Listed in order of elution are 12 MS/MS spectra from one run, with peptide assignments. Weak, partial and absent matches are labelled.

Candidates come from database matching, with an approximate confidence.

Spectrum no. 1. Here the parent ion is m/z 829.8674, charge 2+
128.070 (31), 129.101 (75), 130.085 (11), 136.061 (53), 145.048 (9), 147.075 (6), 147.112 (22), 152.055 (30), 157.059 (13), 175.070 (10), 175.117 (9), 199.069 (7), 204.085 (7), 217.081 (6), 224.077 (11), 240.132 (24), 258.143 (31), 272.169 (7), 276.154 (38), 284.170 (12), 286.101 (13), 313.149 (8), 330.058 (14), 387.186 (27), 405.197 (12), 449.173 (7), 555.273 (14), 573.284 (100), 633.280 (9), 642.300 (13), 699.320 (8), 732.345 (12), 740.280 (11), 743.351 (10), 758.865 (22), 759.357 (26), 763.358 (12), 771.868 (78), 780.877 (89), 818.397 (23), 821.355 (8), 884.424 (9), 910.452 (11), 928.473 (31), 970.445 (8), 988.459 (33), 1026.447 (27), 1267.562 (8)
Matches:
1. SSESNKGKTS(ph)PAEEK	very high, 99%
Assignments: 129.101 (y1-H2O+) | 130.085 (y1-NH3+) | 147.075 (a2+) | 147.112 (y1+) | 157.059 (b2-H2O+) | 175.070 (b2+) | 199.069 (SE-H2O internal) | 217.081 (SE internal) | 258.143 (y2-H2O+) | 276.154 (y2+) | 286.101 (b3-H2O+) | 387.186 (y3-H2O+) | 405.197 (y3+) | 555.273 (y5-H2O+) | 573.284 (y5+) | 633.280 (b6+) | 642.300 (y6-H3PO4+) | 740.280 (y6+) | 743.351 (y7-H3PO4+) | 780.877 (precursor-H3PO4++) | 818.397 (b8+) | 821.355 (precursor-NH3++) | 928.473 (y9-H3PO4+) | 988.459 (b10-H3PO4+) | 1026.447 (y9+)

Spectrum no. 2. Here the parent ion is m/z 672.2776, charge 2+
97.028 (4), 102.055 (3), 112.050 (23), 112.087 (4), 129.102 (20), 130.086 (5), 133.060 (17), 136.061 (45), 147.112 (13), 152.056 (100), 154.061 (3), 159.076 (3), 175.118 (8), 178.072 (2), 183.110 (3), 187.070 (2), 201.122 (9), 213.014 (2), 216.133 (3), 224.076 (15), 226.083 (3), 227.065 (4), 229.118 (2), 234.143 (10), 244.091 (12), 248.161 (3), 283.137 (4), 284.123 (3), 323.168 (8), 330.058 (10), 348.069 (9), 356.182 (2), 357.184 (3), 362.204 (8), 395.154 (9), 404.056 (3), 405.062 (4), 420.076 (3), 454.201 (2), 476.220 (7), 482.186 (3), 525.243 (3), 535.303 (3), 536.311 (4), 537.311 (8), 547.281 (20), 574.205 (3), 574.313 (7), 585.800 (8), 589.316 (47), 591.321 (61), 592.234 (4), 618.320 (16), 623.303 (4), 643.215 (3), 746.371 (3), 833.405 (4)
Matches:
1. EVS(ph)DSQAGQNTK	high, 85%
Assignments: 102.055 (a1+) | 129.102 (y1-H2O+) | 130.086 (y1-NH3+) | 147.112 (y1+) | 201.122 (a2+) | 229.118 (b2+) | 248.161 (y2+) | 362.204 (y3+) | 547.281 (y5+) | 618.320 (y6+) | 746.371 (y7+) | 833.405 (y8+)

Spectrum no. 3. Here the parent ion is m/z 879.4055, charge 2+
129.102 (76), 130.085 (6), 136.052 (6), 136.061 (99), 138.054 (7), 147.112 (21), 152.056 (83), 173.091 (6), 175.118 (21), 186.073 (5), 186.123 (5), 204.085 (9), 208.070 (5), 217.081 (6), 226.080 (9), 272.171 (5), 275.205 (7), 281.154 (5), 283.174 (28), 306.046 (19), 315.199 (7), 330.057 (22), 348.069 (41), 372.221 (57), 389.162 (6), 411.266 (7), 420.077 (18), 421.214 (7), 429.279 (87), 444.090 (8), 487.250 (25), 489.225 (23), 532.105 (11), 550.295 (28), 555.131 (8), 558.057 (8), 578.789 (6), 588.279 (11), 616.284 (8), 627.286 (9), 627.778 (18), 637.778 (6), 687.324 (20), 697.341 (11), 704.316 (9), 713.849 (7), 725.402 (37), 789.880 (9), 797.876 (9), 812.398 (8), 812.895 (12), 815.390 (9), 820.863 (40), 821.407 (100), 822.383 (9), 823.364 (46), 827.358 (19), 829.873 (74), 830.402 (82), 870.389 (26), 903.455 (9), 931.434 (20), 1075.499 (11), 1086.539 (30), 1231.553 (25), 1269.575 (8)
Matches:
1. KSTGDSQNLGSSS(ph)PGKK	high, 85%
Assignments: 129.102 (y1-H2O+) | 130.085 (y1-NH3+) | 147.112 (y1+) | 275.205 (y2+) | 315.199 (y3-NH3+) | 411.266 (y4-H2O+) | 429.279 (y4+) | 489.225 (b5+) | 616.284 (b13-H3PO4++) | 704.316 (b7+) | 827.358 (y8+) | 830.402 (precursor-H3PO4++) | 870.389 (precursor-H2O++) | 931.434 (b9+) | 1075.499 (b11+) | 1231.553 (b13-H3PO4+) | 1269.575 (y12+)

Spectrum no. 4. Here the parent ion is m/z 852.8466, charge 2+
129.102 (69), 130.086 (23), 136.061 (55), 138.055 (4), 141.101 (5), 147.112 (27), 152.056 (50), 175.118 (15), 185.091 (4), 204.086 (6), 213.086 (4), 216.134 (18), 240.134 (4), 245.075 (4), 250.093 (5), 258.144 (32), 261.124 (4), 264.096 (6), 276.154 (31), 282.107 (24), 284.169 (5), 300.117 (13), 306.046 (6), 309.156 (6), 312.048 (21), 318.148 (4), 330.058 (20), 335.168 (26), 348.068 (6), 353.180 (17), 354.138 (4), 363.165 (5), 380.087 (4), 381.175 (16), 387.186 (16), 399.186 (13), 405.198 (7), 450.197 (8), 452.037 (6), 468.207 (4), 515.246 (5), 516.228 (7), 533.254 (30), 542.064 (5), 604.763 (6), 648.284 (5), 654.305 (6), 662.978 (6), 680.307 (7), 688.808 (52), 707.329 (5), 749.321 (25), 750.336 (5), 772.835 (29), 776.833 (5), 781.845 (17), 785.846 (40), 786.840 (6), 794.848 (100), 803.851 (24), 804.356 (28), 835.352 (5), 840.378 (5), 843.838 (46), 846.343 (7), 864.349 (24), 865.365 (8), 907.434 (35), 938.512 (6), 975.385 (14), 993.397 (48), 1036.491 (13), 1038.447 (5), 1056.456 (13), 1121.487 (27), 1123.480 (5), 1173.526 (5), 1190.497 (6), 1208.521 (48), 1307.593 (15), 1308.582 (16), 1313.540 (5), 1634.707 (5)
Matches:
1. ETS(ph)VSKEDTDQEEK	high, 90%
2. ET(ph)SVSKEDTDQEEK	very low, 5%
The site of the modification is ambiguous.
Assignments (top candidate): 129.102 (y1-H2O+) | 130.086 (y1-NH3+) | 147.112 (y1+) | 213.086 (b2-H2O+) | 216.134 (SK internal) | 245.075 (ED internal) | 258.144 (y2-H2O+) | 276.154 (y2+) | 300.117 (b3-H3PO4+) | 380.087 (b3-H2O+) | 387.186 (y3-H2O+) | 399.186 (b4-H3PO4+) | 405.198 (y3+) | 515.246 (y4-H2O+) | 516.228 (y4-NH3+) | 533.254 (y4+) | 604.763 (y10++) | 648.284 (y5+) | 654.305 (y11++) | 688.808 (y12-H3PO4++) | 749.321 (y6+) | 803.851 (precursor-H3PO4++) | 804.356 (precursor-H3PO4++ isotope) | 843.838 (precursor-H2O++) | 846.343 (y7-H2O+) | 864.349 (y7+) | 975.385 (y8-H2O+) | 993.397 (y8+) | 1121.487 (y9+) | 1190.497 (y10-H2O+) | 1208.521 (y10+) | 1307.593 (y11+)

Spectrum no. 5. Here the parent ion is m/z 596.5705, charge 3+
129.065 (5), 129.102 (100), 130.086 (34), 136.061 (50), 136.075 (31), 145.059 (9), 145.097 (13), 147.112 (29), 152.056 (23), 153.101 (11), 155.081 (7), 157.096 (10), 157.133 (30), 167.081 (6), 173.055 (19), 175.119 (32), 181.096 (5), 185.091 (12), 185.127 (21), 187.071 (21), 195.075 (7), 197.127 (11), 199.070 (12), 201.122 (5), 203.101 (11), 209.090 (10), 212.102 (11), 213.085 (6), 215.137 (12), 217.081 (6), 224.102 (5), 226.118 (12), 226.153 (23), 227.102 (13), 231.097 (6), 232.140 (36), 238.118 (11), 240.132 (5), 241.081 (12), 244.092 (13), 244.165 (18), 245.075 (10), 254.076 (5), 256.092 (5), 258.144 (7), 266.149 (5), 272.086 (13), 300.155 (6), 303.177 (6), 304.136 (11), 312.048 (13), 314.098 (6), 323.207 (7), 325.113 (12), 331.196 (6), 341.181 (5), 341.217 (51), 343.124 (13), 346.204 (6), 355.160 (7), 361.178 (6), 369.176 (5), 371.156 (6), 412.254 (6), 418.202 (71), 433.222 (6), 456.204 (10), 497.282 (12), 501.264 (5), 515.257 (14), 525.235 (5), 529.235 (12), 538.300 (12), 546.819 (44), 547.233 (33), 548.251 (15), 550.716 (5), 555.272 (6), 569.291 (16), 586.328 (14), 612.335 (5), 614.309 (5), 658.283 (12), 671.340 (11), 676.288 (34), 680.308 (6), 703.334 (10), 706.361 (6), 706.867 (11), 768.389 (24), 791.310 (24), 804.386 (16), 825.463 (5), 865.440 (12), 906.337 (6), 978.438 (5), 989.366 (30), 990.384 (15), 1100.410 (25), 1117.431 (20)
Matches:
1. IADSSVQT(ph)DDEEGEGR	moderate, 75%
2. IADSS(ph)VQTDDEEGEGR	very low, 10%
3. IADS(ph)SVQTDDEEGEGR	very low, 10%
The site of the modification is ambiguous.
Assignments (top candidate): 157.133 (a2+) | 175.119 (y1+) | 181.096 (y3++) | 185.127 (b2+) | 232.140 (y2+) | 244.092 (GEG internal) | 300.155 (b3+) | 361.178 (y3+) | 369.176 (b4-H2O+) | 418.202 (y4+) | 456.204 (b5-H2O+) | 529.235 (y5-H2O+) | 555.272 (b6-H2O+) | 658.283 (y6-H2O+) | 676.288 (y6+) | 791.310 (y7+) | 906.337 (y8+) | 989.366 (y9-H3PO4+) | 1117.431 (y10-H3PO4+)

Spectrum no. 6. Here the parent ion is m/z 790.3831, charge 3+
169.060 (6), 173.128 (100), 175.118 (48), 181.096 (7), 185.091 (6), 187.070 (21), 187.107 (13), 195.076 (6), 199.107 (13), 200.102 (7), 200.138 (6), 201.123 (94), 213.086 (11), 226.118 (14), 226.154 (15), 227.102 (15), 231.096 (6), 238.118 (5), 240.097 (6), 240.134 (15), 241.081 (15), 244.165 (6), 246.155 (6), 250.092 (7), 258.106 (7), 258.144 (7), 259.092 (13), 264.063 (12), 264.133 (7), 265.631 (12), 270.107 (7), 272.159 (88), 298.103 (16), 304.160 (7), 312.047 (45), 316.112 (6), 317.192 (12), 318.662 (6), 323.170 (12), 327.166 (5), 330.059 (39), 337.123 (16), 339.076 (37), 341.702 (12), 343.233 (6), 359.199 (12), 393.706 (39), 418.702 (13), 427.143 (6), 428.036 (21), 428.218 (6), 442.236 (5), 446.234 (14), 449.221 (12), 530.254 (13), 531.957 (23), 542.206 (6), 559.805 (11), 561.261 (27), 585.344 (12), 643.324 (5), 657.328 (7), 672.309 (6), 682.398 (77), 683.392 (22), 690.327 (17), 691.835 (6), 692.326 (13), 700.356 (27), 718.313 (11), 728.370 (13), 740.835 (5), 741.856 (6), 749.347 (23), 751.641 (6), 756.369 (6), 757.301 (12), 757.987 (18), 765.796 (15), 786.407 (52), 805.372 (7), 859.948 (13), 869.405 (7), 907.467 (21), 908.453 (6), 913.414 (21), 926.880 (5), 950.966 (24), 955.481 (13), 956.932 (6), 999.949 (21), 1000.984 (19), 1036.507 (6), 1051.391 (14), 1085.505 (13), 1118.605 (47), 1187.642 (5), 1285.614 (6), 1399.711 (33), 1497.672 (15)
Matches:
1. SLAVSSAQQPDS(ph)PGGPQPPGQKR	high, 90%
Assignments: 173.128 (a2+) | 175.118 (y1+) | 201.123 (b2+) | 240.134 (AVS-H2O internal) | 244.165 (a3+) | 258.144 (AVS internal) | 272.159 (b3+) | 323.170 (PQP internal) | 341.702 (y6++) | 559.805 (y11++) | 585.344 (y5+) | 682.398 (y6+) | 700.356 (y14-H3PO4++) | 740.835 (y14-NH3++) | 749.347 (y14++) | 950.966 (y19-H3PO4++) | 999.949 (y19++) | 1118.605 (y11+) | 1285.614 (y12+) | 1399.711 (y14-H3PO4+) | 1497.672 (y14+)

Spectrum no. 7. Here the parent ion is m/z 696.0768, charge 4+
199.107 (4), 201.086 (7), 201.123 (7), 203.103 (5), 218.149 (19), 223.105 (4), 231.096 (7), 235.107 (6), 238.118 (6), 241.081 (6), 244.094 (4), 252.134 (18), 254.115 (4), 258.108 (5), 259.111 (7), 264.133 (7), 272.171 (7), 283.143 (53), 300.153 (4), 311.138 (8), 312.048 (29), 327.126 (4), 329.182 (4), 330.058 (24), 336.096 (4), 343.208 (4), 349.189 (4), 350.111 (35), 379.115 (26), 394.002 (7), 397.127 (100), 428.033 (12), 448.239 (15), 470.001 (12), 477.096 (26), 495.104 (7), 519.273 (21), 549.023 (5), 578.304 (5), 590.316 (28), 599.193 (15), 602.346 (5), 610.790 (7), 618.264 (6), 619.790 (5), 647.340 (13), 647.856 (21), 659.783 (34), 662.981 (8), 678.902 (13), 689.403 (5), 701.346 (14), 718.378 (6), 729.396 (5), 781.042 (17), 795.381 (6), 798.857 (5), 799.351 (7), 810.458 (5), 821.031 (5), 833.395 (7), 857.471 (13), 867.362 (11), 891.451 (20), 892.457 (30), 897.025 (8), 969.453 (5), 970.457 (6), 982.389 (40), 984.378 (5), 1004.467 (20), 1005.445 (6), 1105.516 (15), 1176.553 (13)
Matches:
1. AVPAT(ph)PPRTGS(ph)PLTVATGNDQAATEAK	moderate, 65%
2. AVPATPPRT(ph)GS(ph)PLTVATGNDQAATEAK	very low, 10%
3. AVPATPPRTGS(ph)PLT(ph)VATGNDQAATEAK	very low, 5%
The site of the modification is ambiguous.
Assignments (top candidate): 201.123 (y2-NH3+) | 218.149 (y2+) | 329.182 (y3-H2O+) | 448.239 (y4+) | 519.273 (y5+) | 590.316 (y6+) | 701.346 (y7-NH3+) | 718.378 (y7+) | 833.395 (y8+) | 1004.467 (y10+) | 1105.516 (y11+) | 1176.553 (y12+)

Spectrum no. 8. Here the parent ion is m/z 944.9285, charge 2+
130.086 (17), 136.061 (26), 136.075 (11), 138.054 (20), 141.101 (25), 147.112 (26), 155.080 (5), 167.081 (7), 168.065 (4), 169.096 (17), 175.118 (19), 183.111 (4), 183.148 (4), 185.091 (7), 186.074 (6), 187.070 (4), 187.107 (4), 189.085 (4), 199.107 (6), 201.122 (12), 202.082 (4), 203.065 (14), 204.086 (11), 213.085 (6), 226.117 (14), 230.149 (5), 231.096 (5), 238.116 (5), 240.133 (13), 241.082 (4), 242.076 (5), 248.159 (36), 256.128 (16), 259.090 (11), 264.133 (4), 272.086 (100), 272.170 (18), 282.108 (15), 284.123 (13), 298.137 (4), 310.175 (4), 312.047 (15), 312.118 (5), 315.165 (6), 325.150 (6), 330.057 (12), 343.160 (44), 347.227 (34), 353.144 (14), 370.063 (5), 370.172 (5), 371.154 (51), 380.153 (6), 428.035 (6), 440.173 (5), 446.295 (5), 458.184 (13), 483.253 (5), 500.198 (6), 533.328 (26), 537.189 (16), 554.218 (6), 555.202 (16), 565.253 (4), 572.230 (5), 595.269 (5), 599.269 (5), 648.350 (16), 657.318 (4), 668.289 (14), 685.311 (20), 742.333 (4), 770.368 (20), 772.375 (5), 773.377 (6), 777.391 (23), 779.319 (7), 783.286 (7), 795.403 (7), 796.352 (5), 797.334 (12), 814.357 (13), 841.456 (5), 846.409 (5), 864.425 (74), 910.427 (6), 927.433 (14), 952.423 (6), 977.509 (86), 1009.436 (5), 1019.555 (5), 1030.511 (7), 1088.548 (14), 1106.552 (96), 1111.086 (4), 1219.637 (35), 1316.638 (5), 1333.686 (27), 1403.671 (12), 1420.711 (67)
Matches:
1. SDS(ph)VSNLELSEDSVVTK	high, 95%
2. S(ph)DSVSNLELSEDSVVTK	very low, 5%
The site of the modification is ambiguous.
Assignments (top candidate): 130.086 (y1-NH3+) | 147.112 (y1+) | 169.096 (VS-H2O internal) | 183.111 (LS-H2O internal) | 187.107 (VS internal) | 201.122 (LS internal) | 202.082 (SN internal) | 203.065 (b2+) | 230.149 (y2-H2O+) | 248.159 (y2+) | 272.086 (b3-H3PO4+) | 315.165 (SNL internal) | 347.227 (y3+) | 370.063 (b3+) | 371.154 (b4-H3PO4+) | 446.295 (y4+) | 458.184 (b5-H3PO4+) | 533.328 (y5+) | 572.230 (b6-H3PO4+) | 648.350 (y6+) | 685.311 (b7-H3PO4+) | 777.391 (y7+) | 783.286 (b7+) | 814.357 (b8-H3PO4+) | 846.409 (y8-H2O+) | 864.425 (y8+) | 927.433 (b9-H3PO4+) | 977.509 (y9+) | 1088.548 (y10-H2O+) | 1106.552 (y10+) | 1219.637 (y11+) | 1333.686 (y12+) | 1403.671 (y13-NH3+) | 1420.711 (y13+)

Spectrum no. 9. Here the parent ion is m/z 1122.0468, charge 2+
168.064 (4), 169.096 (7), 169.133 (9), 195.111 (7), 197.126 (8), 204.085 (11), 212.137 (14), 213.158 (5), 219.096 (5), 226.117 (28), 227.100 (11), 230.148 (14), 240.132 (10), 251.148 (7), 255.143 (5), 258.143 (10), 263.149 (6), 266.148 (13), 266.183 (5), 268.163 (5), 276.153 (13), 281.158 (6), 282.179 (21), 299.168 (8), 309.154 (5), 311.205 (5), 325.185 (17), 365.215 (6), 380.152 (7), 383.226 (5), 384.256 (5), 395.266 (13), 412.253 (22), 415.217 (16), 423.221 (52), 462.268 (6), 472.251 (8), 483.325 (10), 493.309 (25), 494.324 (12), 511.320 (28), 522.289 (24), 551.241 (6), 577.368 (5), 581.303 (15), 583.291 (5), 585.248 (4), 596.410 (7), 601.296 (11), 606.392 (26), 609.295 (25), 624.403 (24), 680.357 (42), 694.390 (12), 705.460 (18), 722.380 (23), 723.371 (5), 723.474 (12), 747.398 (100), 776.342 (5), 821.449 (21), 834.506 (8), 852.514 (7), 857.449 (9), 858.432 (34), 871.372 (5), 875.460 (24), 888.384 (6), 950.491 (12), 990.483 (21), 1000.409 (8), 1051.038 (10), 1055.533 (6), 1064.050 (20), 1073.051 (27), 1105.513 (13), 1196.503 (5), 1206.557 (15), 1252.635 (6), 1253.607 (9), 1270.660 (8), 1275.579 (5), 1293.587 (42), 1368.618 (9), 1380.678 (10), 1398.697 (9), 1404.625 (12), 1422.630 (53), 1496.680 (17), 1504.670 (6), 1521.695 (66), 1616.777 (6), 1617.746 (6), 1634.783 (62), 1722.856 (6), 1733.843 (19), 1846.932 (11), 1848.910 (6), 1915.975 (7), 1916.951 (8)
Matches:
1. KTS(ph)LVIVESTDDQPQVFEK	high, 90%
2. KT(ph)SLVIVESTDDQPQVFEK	very low, 10%
The site of the modification is ambiguous.
Assignments (top candidate): 212.137 (b2-H2O+) | 213.158 (LV internal) | 226.117 (QP internal) | 230.148 (b2+) | 258.143 (y2-H2O+) | 276.153 (y2+) | 299.168 (b3-H3PO4+) | 325.185 (PQV internal) | 412.253 (b4-H3PO4+) | 423.221 (y3+) | 472.251 (PQVF internal) | 511.320 (b5-H3PO4+) | 522.289 (y4+) | 581.303 (a5+) | 601.296 (PQVFE internal) | 609.295 (b5+) | 624.403 (b6-H3PO4+) | 694.390 (a6+) | 722.380 (b6+) | 723.474 (b7-H3PO4+) | 747.398 (y6+) | 821.449 (b7+) | 852.514 (b8-H3PO4+) | 857.449 (y7-H2O+) | 858.432 (y7-NH3+) | 875.460 (y7+) | 950.491 (b8+) | 990.483 (y8+) | 1073.051 (precursor-H3PO4++) | 1105.513 (y9+) | 1206.557 (y10+) | 1275.579 (y11-H2O+) | 1293.587 (y11+) | 1368.618 (b12+) | 1398.697 (b13-H3PO4+) | 1404.625 (y12-H2O+) | 1422.630 (y12+) | 1496.680 (b13+) | 1504.670 (y13-NH3+) | 1521.695 (y13+) | 1616.777 (y14-H2O+) | 1617.746 (y14-NH3+) | 1634.783 (y14+) | 1733.843 (y15+) | 1846.932 (y16+)

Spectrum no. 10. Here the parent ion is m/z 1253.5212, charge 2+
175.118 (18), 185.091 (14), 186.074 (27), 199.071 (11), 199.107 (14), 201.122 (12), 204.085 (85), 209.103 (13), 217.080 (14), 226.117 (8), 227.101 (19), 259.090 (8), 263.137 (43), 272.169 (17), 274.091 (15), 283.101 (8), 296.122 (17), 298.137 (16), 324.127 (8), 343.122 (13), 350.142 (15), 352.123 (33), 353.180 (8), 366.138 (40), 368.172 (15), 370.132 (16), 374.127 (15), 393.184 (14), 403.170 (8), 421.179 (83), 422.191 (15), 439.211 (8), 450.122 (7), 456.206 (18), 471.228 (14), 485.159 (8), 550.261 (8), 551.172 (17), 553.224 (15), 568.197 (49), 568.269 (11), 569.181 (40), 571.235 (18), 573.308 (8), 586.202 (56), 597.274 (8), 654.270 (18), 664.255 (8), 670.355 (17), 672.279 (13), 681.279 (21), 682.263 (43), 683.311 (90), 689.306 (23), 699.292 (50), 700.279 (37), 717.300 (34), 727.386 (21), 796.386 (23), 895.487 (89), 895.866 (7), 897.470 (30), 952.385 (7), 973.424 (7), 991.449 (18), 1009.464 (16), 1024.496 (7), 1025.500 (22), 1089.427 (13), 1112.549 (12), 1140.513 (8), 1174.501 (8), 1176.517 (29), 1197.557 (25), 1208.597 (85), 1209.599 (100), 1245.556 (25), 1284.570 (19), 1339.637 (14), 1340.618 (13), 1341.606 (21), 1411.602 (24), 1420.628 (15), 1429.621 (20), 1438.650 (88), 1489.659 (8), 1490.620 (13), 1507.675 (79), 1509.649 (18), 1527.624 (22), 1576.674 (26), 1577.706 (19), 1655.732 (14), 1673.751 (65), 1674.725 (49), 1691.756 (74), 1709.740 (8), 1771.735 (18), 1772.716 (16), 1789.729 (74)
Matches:
1. ENGSDTLPSS(ph)PGSGDQTLPDHAPF	high, 95%
Assignments: 263.137 (y2+) | 283.101 (b3-H2O+) | 324.127 (DHA internal) | 350.142 (PDH internal) | 370.132 (b4-H2O+) | 374.127 (NGSD internal) | 421.179 (PDHA internal) | 471.228 (y4+) | 485.159 (b5-H2O+) | 586.202 (b6-H2O+) | 683.311 (y6+) | 689.306 (a7+) | 699.292 (b7-H2O+) | 700.279 (b7-NH3+) | 717.300 (b7+) | 796.386 (y7+) | 1025.500 (y9+) | 1140.513 (y10+) | 1197.557 (y11+) | 1284.570 (y12+) | 1341.606 (y13+) | 1420.628 (y14-H2O+) | 1438.650 (y14+) | 1507.675 (y15-H3PO4+) | 1691.756 (y17-H3PO4+) | 1771.735 (y17-H2O+) | 1772.716 (y17-NH3+) | 1789.729 (y17+)

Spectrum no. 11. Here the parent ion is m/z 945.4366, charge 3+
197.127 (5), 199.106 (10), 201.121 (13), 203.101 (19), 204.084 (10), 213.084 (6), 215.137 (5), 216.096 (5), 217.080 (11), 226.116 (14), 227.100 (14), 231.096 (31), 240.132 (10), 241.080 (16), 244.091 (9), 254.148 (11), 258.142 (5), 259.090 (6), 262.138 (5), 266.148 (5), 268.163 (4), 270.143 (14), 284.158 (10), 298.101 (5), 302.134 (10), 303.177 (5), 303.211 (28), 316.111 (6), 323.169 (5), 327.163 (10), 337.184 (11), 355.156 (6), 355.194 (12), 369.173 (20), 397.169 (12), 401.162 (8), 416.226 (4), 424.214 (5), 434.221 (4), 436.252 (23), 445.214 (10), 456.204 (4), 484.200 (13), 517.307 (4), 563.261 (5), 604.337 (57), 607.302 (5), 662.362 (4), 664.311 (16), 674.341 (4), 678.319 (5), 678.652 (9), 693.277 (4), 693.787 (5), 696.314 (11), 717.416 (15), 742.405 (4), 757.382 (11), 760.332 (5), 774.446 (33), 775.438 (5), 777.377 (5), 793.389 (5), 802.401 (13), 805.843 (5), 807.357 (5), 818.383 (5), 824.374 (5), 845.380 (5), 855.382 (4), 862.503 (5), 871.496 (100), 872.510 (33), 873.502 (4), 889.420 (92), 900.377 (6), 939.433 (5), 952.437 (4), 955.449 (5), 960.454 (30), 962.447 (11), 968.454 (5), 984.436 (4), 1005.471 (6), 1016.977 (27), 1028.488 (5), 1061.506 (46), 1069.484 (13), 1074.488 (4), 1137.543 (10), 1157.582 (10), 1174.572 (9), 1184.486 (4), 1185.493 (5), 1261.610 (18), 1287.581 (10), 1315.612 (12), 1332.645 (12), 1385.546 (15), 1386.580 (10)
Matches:
1. LSSFATS(ph)VAEDQSVASLTAPQTEETGK	low, 45%
2. LSSFATSVAEDQS(ph)VASLTAPQTEETGK	very low, 35%
3. LSS(ph)FATSVAEDQSVASLTAPQTEETGK	very low, 5%
The site of the modification is ambiguous.
Assignments (top candidate): 201.121 (b2+) | 240.132 (SVA-H2O internal) | 258.142 (SVA internal) | 270.143 (b3-H2O+) | 298.101 (AED-H2O internal) | 316.111 (AED internal) | 327.163 (PQT internal) | 434.221 (y4+) | 445.214 (y8++) | 456.204 (PQTE internal) | 563.261 (y5+) | 607.302 (b6+) | 664.311 (y6+) | 889.420 (y8+) | 939.433 (precursor-H2O+++) | 960.454 (y9+) | 1061.506 (y10+) | 1174.572 (y11+) | 1261.610 (y12+) | 1315.612 (y13-NH3+) | 1332.645 (y13+) | 1385.546 (b13-H2O+)

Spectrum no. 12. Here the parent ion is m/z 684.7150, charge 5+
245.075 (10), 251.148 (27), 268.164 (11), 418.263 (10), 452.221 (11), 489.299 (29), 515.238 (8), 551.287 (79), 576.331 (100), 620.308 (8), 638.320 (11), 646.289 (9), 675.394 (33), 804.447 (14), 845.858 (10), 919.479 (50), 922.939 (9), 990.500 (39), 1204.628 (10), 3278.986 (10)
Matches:
1. HLSNVSS(ph)TGSIDM(ox)VDS(ph)PQLATLADEVSASLAK	very low, 30%
2. HLSNVSSTGS(ph)IDM(ox)VDS(ph)PQLATLADEVSASLAK	very low, 20%
3. HLSNVSST(ph)GSIDM(ox)VDS(ph)PQLATLADEVSASLAK	very low, 15%
4. HLSNVSS(ph)TGS(ph)IDM(ox)VDSPQLATLADEVSASLAK	very low, 5%
The site of the modification is ambiguous.
Assignments (top candidate): 245.075 (DE internal) | 251.148 (b2+) | 418.263 (y4+) | 452.221 (b4+) | 489.299 (y5+) | 551.287 (b5+) | 576.331 (y6+) | 620.308 (b6-H2O+) | 638.320 (b6+) | 675.394 (y7+) | 804.447 (y8+) | 990.500 (y10+) | 1204.628 (y12+)

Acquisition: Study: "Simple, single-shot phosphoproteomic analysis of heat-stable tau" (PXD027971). Organisms in this study: Macaca mulatta and Rattus norvegicus. The digestion used trypsin. Run on Q Exactive.